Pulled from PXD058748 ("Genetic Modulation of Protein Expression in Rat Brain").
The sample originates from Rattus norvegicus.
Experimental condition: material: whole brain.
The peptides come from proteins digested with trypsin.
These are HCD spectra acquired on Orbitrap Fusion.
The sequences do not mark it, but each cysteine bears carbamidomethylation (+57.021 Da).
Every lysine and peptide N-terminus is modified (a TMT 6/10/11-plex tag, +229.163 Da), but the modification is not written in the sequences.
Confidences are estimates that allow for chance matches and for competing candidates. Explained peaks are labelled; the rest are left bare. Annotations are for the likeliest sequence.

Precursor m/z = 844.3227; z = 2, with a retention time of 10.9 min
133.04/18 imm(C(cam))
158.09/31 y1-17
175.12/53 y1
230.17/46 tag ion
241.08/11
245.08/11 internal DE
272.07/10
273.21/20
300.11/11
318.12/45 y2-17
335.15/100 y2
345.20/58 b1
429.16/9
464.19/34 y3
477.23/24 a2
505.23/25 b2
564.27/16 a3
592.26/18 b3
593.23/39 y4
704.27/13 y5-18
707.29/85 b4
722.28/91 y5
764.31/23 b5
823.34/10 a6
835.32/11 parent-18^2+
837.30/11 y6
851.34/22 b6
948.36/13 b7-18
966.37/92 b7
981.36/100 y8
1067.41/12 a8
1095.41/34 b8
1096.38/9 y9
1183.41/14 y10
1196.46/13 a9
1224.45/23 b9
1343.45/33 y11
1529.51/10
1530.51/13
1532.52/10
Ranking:
1) DCSDGSDEEECR [99%]
Modified residues: only the fixed ones
Calculated mass: 1686.6300 Da
Explained intensity: 92%
Taxon: Rattus norvegicus
Measured neutral mass: 1686.631 Da
Order not fixed by the main ion series: none